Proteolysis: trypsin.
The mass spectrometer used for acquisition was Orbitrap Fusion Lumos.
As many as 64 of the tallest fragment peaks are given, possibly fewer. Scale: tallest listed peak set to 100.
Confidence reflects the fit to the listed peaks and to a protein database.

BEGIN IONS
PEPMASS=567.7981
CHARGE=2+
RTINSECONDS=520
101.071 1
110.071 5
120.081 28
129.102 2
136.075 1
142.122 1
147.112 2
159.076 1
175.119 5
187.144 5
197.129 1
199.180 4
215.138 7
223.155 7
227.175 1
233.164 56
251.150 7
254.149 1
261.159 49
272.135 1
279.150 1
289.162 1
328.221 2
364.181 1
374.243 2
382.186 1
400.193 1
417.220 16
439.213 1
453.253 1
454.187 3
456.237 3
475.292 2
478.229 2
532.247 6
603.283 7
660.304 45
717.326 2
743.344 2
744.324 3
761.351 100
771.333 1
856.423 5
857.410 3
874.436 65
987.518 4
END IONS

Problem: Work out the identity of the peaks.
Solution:
| m/z | ion |
|---|---|
| 175.119 | y1 |
| 289.162 | y2 |
| 417.220 | y3 |
| 532.247 | y4 |
| 603.283 | y5 |
| 660.304 | y6 |
| 761.351 | y7 |
| 874.436 | y8 |
| 987.518 | y9 |
| 261.159 | b2 |
| 374.243 | b3 |
| 475.292 | b4 |
| 272.135 | y2-NH3 |
| 400.193 | y3-NH3 |
| 743.344 | y7-H2O |
| 744.324 | y7-NH3 |
| 856.423 | y8-H2O |
| 857.410 | y8-NH3 |
| 233.164 | a2 |
| 159.076 | int(TG) |
| 187.144 | int(IT-CO) |
| 197.129 | int(IT-H2O) |
| 199.180 | int(LI-CO) |
| 215.138 | int(IT) |
| 227.175 | int(LI) |
| 328.221 | int(LIT) |
| 101.071 | imm Q |
| 120.081 | imm F |

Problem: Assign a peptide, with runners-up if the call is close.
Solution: FLITGADQNR
Posterior probability: 99%

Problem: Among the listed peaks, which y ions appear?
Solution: y1, y2, y3, y4, y5, y6, y7, y8 and y9.

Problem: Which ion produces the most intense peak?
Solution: It is y7 at m/z 761.351: the last 7 residues (TGADQNR), charge 1+.

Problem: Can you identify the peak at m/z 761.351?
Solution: mz=761.351; ion=y7; description=the last 7 residues (TGADQNR), charge 1+

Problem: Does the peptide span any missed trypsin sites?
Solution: Zero missed sites.